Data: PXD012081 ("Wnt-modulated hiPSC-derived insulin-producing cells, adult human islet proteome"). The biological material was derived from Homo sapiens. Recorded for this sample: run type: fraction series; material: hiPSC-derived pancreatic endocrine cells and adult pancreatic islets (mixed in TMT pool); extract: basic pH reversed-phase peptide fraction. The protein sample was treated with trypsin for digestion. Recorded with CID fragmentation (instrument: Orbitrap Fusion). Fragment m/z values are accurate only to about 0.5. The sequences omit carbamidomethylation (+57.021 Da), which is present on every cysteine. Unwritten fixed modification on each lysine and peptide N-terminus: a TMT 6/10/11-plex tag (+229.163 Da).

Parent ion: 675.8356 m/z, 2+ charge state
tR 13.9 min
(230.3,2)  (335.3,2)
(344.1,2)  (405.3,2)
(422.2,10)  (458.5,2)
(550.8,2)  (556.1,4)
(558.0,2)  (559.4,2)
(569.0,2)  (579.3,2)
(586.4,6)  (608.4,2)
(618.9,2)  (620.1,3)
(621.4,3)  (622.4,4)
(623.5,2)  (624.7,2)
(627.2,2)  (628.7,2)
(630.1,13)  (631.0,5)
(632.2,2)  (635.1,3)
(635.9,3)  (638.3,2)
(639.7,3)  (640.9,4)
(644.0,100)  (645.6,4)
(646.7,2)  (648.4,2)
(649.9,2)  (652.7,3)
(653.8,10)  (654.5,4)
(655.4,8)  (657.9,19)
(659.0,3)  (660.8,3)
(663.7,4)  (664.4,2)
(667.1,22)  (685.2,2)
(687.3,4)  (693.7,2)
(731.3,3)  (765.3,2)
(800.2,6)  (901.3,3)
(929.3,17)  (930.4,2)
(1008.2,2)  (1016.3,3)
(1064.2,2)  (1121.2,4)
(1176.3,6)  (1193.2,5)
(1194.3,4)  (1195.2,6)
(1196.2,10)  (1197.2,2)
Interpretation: GGNQTLESCR, 99%
Precursor error: +0.4 ppm
Explained intensity: 13%
Cleavages seen: 5 of 9
Organism: Homo sapiens
Order not fixed by the main ion series: G1-G2, N3-Q4, L6-E7, C9-R10
Peak identities: {"y3": 422.2, "y5": 664.4, "y6": 765.3, "b2": 344.1, "b4": 586.4, "b5": 687.3, "b7": 929.3, "b8": 1016.3, "b7 isotope": 930.4}